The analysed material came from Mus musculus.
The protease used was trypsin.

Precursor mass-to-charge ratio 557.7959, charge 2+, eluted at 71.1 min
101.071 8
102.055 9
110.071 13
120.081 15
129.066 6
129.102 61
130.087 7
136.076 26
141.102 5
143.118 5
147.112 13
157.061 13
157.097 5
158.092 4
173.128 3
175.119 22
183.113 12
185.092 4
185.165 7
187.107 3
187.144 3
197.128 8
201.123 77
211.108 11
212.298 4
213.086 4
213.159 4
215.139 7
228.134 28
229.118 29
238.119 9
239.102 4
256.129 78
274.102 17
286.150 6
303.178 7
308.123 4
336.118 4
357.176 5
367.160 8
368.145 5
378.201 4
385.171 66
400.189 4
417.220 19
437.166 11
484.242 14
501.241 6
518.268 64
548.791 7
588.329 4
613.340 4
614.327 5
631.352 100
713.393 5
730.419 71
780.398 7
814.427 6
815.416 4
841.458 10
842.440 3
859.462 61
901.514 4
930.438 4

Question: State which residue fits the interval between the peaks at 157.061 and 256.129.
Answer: The gap comes to 99.068. The residue that fits is valine (V), residue mass 99.068.

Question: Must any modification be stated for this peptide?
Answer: Yes (formylation on the N-terminus).

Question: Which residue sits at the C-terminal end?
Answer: Arginine (R).

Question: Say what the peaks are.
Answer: y1 at 175.119 | y2 at 303.178 | y3 at 417.220 | y4 at 518.268 | y5 at 631.352 | y6 at 730.419 | y7 at 859.462 | b1 at 157.061 | b2 at 256.129 | b3 at 385.171 | b4 at 484.242 | y1-NH3 at 158.092 | y2-NH3 at 286.150 | y3-NH3 at 400.189 | y4-NH3 at 501.241 | y5-H2O at 613.340 | y5-NH3 at 614.327 | y6-NH3 at 713.393 | y7-H2O at 841.458 | y7-NH3 at 842.440 | b2-H2O at 238.119 | b2-NH3 at 239.102 | b3-H2O at 367.160 | b3-NH3 at 368.145 | a1 at 129.066 | a2 at 228.134 | a3 at 357.176 | precursor-H2O^2+ at 548.791 | int. VL-CO at 185.165 | int. LT-CO at 187.144 | int. LT-H2O at 197.128 | int. VE-CO at 201.123 | int. VE-H2O at 211.108 | int. VL at 213.159 | int. LT at 215.139 | int. VE at 229.118 | imm. Q at 101.071 | imm. E at 102.055

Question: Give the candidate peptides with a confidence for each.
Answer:
1) [Formyl]-QVEVLTNQR (confidence 0.90)